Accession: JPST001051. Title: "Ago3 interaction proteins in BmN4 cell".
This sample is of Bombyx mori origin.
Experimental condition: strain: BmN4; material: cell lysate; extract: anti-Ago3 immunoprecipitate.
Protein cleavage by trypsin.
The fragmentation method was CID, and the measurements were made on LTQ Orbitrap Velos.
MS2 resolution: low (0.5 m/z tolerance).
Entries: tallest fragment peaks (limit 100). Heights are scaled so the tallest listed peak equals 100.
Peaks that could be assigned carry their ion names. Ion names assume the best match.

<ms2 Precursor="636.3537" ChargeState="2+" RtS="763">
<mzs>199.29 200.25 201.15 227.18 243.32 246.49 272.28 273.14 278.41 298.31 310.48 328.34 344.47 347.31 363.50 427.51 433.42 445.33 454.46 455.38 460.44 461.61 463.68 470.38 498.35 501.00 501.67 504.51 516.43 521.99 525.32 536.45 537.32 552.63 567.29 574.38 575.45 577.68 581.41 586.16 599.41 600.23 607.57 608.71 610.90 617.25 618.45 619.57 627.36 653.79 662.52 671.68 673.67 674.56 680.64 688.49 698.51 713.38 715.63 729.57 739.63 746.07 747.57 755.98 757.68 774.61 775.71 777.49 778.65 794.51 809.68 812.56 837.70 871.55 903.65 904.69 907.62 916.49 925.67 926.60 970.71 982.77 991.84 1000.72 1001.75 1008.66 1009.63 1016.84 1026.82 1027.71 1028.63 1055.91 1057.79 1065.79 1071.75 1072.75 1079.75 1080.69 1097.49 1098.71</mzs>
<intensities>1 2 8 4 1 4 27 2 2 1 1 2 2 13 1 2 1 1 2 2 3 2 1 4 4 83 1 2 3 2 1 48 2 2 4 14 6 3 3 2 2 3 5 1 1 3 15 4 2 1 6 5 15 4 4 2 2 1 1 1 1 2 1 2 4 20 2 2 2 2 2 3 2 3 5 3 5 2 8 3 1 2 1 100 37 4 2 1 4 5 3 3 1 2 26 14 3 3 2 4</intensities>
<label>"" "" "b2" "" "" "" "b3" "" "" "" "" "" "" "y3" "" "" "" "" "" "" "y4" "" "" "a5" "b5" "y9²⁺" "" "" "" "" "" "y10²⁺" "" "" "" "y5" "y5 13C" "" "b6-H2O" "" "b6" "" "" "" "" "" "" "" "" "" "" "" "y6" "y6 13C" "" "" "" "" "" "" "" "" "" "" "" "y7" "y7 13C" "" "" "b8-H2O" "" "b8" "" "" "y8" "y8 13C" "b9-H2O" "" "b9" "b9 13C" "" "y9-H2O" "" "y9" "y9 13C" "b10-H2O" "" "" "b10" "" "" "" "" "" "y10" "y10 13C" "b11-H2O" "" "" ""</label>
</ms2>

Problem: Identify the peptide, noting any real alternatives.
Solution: SIAPETVNLTAR
Match confidence: very high
Not ruled out: none in contention

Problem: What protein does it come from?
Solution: Piwi-like protein Ago3 (AGO3, A9ZSZ2), residues 508 to 519; the same sequence is also encoded elsewhere (other genes: 2).

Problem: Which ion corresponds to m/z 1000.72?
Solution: m/z 1000.72 corresponds to y9, i.e. the last 9 residues (PETVNLTAR), charge 1+.

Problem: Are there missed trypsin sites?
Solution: Count: 0.